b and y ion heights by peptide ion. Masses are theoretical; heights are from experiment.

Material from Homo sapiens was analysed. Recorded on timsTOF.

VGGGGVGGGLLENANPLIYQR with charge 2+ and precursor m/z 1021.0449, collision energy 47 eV
328.162 ... 0.56 (b5)
427.230 ... 0.66 (b6)
466.241 ... 1.00 (y3)
579.325 ... 0.69 (y4)
711.378 ... 0.40 (b10)
789.462 ... 0.27 (y6)
824.462 ... 0.50 (b11)
903.505 ... 0.27 (y7)
953.505 ... 0.47 (b12)
974.542 ... 0.67 (y8)
1067.548 ... 0.35 (b13)
1088.585 ... 0.61 (y9)
1138.585 ... 0.42 (b14)
1217.627 ... 0.18 (y10)
1252.628 ... 0.25 (b15)
1330.711 ... 0.10 (y11)
1462.765 ... 0.10 (b17)

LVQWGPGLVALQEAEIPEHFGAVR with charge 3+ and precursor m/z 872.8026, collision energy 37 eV
341.218 ... 0.42 (b3)
456.738 ... 1.00 (y8^2)
527.298 ... 0.71 (b4)
549.314 ... 0.62 (y5)
677.841 ... 0.69 (y12^2)
686.373 ... 0.79 (y6)
1017.044 ... 0.24 (y19^2)
1045.555 ... 0.61 (y20^2)
1202.624 ... 0.55 (y22^2)

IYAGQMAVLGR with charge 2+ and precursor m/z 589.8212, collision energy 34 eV
232.140 ... 0.73 (y2)
345.224 ... 0.60 (y3)
405.213 ... 0.44 (b4)
444.293 ... 0.78 (y4)
515.330 ... 0.56 (y5)
533.272 ... 0.99 (b5)
646.370 ... 0.28 (y6)
774.429 ... 0.08 (y7)
831.451 ... 0.83 (y8)
902.488 ... 1.00 (y9)
1065.551 ... 0.25 (y10)

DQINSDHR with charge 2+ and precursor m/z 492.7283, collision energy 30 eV
312.178 ... 0.42 (y2)
427.205 ... 0.39 (y3)
471.220 ... 0.36 (b4)
514.237 ... 0.44 (y4)
628.280 ... 1.00 (y5)
673.279 ... 0.29 (b6)
741.364 ... 0.86 (y6)
810.338 ... 0.27 (b7)

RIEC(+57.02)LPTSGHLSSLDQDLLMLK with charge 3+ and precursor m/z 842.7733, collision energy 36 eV
391.237 ... 0.55 (y3)
435.729 ... 1.00 (b7^2)
559.266 ... 0.32 (b4)
576.285 ... 0.45 (b10^2)
632.827 ... 0.54 (b11^2)
672.350 ... 0.42 (b5)
676.343 ... 0.82 (b12^2)
756.908 ... 0.62 (y13^2)
776.401 ... 0.61 (b14^2)
897.944 ... 0.38 (b16^2)
927.985 ... 0.30 (y17^2)
957.482 ... 0.58 (b8)
975.518 ... 0.31 (y8)
1011.999 ... 0.35 (b18^2)
1014.504 ... 0.39 (b9)
1068.541 ... 0.36 (b19^2)
1088.602 ... 0.23 (y9)
1175.634 ... 0.28 (y10)
1262.666 ... 0.33 (y11)
1375.750 ... 0.18 (y12)